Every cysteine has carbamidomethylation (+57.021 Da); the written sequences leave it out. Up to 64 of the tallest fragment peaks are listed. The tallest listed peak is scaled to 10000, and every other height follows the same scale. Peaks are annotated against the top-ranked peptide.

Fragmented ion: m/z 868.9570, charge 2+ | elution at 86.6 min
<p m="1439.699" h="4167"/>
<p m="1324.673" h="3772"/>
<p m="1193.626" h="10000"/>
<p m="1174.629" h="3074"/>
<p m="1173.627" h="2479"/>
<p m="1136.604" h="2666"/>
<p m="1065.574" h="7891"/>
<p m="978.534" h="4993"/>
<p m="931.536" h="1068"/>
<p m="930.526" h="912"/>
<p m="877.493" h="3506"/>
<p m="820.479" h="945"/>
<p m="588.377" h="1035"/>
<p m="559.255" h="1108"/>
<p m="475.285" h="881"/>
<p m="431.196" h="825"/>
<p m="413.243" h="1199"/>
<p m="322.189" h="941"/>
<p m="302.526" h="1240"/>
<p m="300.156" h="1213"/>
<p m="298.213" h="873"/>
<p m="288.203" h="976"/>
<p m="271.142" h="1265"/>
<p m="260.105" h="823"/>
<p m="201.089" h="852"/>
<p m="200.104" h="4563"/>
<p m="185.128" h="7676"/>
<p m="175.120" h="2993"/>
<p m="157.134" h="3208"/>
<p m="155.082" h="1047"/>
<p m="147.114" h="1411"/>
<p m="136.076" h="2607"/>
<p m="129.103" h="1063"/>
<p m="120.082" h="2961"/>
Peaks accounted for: 175.120 y1, 288.203 y2, 820.479 y7, 877.493 y8, 978.534 y9, 1065.574 y10, 1136.604 y11, 1193.626 y12, 1324.673 y13, 1439.699 y14, 185.128 b2, 298.213 b3, 413.243 b4, 157.134 a2, 260.105 int MGA, 300.156 int ALD, 431.196 int ALDM, 120.082 imm(F)
ID: LALDMGASTGGFTQVLR
Chance of being right: 99%
PTMs: none
Molecular formula: C75H125N21O24S
Theoretical neutral mass: 1735.8927 Da
Error: +3.9 ppm
Stretches of unproven order: L1-A2, G11-V15
Probably co-isolated: AGAAEYGWNIDLGAISK [z=2] - 147.114 y1, 200.104 b3, 271.142 b4, 475.285 y5, 588.377 y6, 930.526 y9, 1173.627 y11

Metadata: Biological source: Microbacterium sp. Recorded for this sample: strain: HG3. The proteins were cleaved with trypsin. Acquired on Q Exactive HF.